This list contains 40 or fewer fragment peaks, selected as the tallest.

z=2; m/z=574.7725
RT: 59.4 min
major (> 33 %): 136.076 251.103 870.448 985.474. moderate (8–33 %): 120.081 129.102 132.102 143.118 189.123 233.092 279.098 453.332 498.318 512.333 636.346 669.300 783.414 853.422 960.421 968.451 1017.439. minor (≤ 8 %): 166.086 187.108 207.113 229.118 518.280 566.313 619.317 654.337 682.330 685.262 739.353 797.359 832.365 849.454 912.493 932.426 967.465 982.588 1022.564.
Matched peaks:
132.102 y1
189.123 y2
636.346 y5
783.414 y6
870.448 y7
985.474 y8
279.098 b2
669.300 b5
832.365 b6
960.421 b7
1017.439 b8
619.317 y5-NH3
853.422 y7-NH3
967.465 y8-H2O
968.451 y8-NH3
251.103 a2
932.426 a7
120.081 Imm-F
136.076 Imm-Y
First choice: YDSFRYQGL [99%]
Molecular formula: C53H73N13O16 | Monoisotopic mass: 1147.5298 Da | Precursor error: +0.5 ppm | Matched intensity: 75% | Cleavages seen: 8 of 8 | Source protein: Macoilin (MACO1, Q8N5G2) | Location: 66-74 | Order not fixed by the main ion series: none

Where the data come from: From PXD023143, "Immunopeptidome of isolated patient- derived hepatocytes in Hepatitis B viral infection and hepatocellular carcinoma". Taxonomy: Homo sapiens. The sample: extract: HLA-I bound peptides (immunoprecipitation). Peptides analyzed as is, no protease digest. Fragment spectra were generated by HCD and measured on Orbitrap Fusion Lumos.